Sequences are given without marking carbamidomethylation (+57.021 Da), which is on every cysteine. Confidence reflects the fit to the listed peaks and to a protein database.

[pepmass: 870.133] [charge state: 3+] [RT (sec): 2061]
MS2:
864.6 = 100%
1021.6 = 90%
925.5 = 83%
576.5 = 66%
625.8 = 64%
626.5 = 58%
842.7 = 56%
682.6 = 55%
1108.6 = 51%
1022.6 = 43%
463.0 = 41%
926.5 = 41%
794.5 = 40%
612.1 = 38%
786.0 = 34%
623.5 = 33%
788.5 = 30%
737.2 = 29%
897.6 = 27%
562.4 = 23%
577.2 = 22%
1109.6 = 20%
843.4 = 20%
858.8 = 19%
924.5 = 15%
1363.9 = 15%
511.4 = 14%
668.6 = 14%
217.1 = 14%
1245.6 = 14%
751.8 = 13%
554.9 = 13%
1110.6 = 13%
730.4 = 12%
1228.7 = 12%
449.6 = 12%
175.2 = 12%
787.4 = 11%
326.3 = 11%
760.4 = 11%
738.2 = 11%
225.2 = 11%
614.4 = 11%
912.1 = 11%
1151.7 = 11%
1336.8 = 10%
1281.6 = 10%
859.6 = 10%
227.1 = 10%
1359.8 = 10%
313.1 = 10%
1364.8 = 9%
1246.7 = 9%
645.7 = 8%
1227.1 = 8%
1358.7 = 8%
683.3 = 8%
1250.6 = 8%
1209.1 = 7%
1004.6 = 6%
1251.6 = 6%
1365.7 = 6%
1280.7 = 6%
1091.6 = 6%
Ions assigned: 175.2: y1 +R; 730.4: y6; 787.4: y7 +G; 924.5: y8 +H; 1021.6: y9 +P; 511.4: y9(2+); 1108.6: y10 +S; 554.9: y10(2+); 1245.6: y11 +H; 623.5: y11(2+); 1358.7: y12 +L; 842.7: y15(2+) +PEV; 1227.1: y22(2+); 788.5: b7; 925.5: b8 +H; 1151.7: b10 +PE; 576.5: b10(2+); 1250.6: b11 +V; 625.8: b11(2+); 1363.9: b12 +L; 682.6: b12(2+); 843.4: b15(2+) +HSP; 1091.6: y10-17; 1228.7: y11-17; 614.4: y11-18(2+); 897.6: a8; 313.1: b6(2+) or a3; 562.4: b15(3+) or y15(3+); 926.5: b8 isotope; 1109.6: y10 isotope; 1246.7: y11 isotope; 1251.6: b11 isotope; 1364.8: b12 isotope
Proposed peptide: RLAGVQYHPEVLHSPHGQQVLSR
Estimated probability: 0.99
Backbone bonds with an ion: 12 of 22
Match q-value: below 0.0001
Residues whose order the peaks leave open: L2-Y7, P9-E10, Q18-S22

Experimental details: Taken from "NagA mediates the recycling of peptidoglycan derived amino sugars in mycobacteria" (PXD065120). The sample was sourced from Mycolicibacterium smegmatis. Conditions of this sample: material: whole cells; medium: Middlebrook 7H9; time: mid-exponential phase (OD600 0.8); genotype: nagA deletion mutant. Protein digestion was performed with trypsin. MS used: Orbitrap Fusion. The fragment scans are low resolution (about ±0.5 m/z).